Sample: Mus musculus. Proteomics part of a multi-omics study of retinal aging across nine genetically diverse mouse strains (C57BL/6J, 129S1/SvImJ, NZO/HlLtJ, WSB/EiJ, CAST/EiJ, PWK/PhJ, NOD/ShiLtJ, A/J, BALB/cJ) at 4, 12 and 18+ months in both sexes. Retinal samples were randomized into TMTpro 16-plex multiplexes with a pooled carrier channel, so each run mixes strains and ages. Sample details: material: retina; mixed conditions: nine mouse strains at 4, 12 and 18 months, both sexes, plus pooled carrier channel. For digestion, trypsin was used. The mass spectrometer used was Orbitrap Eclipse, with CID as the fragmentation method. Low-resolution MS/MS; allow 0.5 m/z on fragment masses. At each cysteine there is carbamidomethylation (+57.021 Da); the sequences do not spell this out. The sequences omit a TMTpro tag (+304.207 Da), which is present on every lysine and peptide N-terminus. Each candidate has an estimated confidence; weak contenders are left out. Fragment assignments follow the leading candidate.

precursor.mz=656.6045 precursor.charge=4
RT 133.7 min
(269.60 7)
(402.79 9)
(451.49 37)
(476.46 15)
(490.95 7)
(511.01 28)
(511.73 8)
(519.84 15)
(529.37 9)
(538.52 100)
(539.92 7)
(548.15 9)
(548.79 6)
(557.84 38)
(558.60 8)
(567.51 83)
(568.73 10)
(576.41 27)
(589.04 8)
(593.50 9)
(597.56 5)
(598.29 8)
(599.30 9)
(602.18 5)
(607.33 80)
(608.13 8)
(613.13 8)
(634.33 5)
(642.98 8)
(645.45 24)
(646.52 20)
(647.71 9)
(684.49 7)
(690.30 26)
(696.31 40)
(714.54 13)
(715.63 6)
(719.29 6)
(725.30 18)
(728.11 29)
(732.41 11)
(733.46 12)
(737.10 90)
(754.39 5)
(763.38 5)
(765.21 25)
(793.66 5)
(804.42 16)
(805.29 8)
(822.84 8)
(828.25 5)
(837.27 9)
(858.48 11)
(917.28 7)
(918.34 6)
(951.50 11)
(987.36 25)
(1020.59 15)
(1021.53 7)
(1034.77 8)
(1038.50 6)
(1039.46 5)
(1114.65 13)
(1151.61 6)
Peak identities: 451.49 y1; 476.46 b5++; 490.95 y7++; 529.37 b2-H2O; 538.52 y2; 589.04 y9-H2O++; 598.29 y9++; 728.11 y11-H2O++; 733.46 b3; 737.10 y11++; 765.21 b10++; 793.66 y12++; 804.42 b4; 805.29 b4 isotope; 822.84 b11++; 837.27 y13++; 951.50 b5; 987.36 b15++; 1020.59 b6-H2O; 1021.53 b6-H2O isotope; 1034.77 b16-H2O++; 1038.50 b6; 1039.46 b6 isotope; 1151.61 b7
Candidates:
1. LEWAFSLYDVDGNGTISK [almost certain]
Modified residues: only the fixed ones | Formula: C108[13C]14H185N23[15N]4O36 | Precursor error: +2.4 ppm | Matched intensity: 43% | Protein: Recoverin (Rcvrn, P34057) | Protein positions: 102-119 | Protein's organism: Mus musculus | Measured neutral mass: 2622.389 Da | Stretches of unproven order: L1-W3, Y8-D9, G12-T15